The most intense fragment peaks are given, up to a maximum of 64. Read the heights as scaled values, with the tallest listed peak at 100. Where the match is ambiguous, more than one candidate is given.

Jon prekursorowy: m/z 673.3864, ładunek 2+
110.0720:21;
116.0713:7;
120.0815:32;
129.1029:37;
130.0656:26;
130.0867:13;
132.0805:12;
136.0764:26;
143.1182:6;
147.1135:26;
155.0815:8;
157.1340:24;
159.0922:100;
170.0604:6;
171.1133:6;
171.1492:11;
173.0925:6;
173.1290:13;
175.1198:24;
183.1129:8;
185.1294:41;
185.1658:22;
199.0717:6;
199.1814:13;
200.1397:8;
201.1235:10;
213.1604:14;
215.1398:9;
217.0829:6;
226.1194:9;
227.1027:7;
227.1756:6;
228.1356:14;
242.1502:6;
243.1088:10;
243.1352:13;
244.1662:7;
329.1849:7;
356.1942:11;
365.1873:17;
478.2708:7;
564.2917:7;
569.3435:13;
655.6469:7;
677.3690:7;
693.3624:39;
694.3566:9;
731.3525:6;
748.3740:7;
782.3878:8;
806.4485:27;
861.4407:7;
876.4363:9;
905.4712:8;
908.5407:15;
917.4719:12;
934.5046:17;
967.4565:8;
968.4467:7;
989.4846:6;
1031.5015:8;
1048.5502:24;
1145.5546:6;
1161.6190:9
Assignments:
ion	m/z
b_2	185.1294
y_6	693.3624
y_1-H2O	129.1029
y_7	806.4485
y_1	147.1135
a_2	157.1340
y_9	1048.5502
y_8	934.5046
y_3	365.1873
y_1-NH3	130.0867
y_8-NH3	917.4719
internal-LNQ	356.1942
y_4	478.2708
internal-QIS	329.1849
Proposed peptide: LALNQISQISMK (0.90)
Modifications: none
Formula: C58H104N16O18S
Intensity explained: 33%
Bond coverage: 8 of 11
Protein: Ribosome-recycling factor, mitochondrial (MRRF, Q96E11)
Position in protein: 128-139

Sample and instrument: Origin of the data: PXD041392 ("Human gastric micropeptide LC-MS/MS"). Organism: Homo sapiens. Proteins were proteolysed with trypsin. Tandem mass spectra were obtained on Orbitrap Fusion Lumos.